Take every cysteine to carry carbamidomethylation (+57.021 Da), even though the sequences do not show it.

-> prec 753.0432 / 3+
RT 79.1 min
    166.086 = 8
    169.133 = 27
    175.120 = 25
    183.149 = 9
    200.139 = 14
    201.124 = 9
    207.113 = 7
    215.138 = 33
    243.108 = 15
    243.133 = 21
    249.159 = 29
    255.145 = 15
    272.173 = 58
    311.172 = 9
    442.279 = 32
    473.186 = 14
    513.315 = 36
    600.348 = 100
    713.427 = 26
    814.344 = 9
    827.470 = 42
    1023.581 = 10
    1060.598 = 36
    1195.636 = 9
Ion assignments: 175.120 y1+ +R, 272.173 y2+ +P, 442.279 y4+ +GI, 513.315 y5+ +A, 600.348 y6+ +S, 713.427 y7+ +L, 827.470 y8+ +N, 1023.581 y10+ +PV, 1195.636 y12+ +DG, 243.133 b2+ +IE, 473.186 b4+ +DD, 255.145 y2-NH3+, 215.138 a2+, 201.124 internal-LS, 311.172 internal-PVN
Rank 1: IEDDIVM(ox)TEDGPVNLSAGIPR
P(correct): 90%
Other possibilities: none
Modified residues: oxidation on M7; Formula: C95H157N25O36S; Calculated monoisotopic mass: 2256.0944 Da; Precursor mass error: +5.9 ppm; Backbone bonds with an ion: 11 of 20; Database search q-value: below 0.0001; Measured neutral mass: 2256.108 Da; Order taken from the database: I1-E2, I5-E9, D10-G11, P12-V13, G18-I19

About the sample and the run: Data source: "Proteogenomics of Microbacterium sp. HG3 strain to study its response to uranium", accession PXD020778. The material is from Microbacterium sp. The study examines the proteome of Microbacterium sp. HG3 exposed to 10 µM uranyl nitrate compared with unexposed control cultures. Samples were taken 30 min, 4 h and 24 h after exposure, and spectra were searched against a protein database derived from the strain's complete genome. Sample details: strain: HG3. The proteins were cleaved with trypsin. Spectra were acquired on Q Exactive HF.